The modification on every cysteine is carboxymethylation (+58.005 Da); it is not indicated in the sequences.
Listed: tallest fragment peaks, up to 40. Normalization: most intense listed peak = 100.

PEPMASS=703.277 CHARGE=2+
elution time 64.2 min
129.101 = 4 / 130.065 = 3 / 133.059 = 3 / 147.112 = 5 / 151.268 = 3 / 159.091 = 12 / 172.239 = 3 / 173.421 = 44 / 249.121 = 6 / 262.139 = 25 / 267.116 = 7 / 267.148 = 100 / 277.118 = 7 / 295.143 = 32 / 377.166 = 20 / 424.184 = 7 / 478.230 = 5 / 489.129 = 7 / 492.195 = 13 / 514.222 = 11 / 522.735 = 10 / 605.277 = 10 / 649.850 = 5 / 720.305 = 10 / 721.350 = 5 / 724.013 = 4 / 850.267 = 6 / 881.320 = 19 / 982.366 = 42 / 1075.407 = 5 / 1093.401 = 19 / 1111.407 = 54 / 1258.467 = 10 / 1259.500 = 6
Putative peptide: FFETCDLDN[+0.9840]DK
Posterior probability: 99%
Formula: C60H84N12O25S
Calculated monoisotopic mass: 1404.5391 Da
Backbone bonds with an ion: 10 of 10
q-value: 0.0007
Protein match: SPARC (SPARC, P09486)
Location: 269-279
Protein's organism: Homo sapiens
Measured neutral mass: 1404.539 Da
Matched peaks: 129.101 (y1-H2O), 147.112 (y1), 249.121 (internal-FE-CO), 262.139 (y2), 267.148 (a2), 277.118 (internal-FE), 295.143 (b2), 377.166 (y3), 424.184 (b3), 492.195 (y4), 605.277 (y5), 720.305 (y6), 881.320 (y7), 982.366 (y8), 1093.401 (y9-H2O), 1111.407 (y9), 1258.467 (y10)

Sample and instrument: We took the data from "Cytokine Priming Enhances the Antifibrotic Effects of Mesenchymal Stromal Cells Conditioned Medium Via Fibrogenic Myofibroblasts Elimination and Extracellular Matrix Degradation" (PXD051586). Taxon: Homo sapiens. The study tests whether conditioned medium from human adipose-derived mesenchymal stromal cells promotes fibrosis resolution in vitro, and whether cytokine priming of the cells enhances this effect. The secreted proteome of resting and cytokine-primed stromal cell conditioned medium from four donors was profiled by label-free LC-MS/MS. Sample conditions: strain: adipose-derived mesenchymal stromal cells; material: conditioned medium; treatment: none (resting); extract: proteins retained on 3 kDa filter. The proteins underwent trypsin digestion. Instrument | Orbitrap Fusion.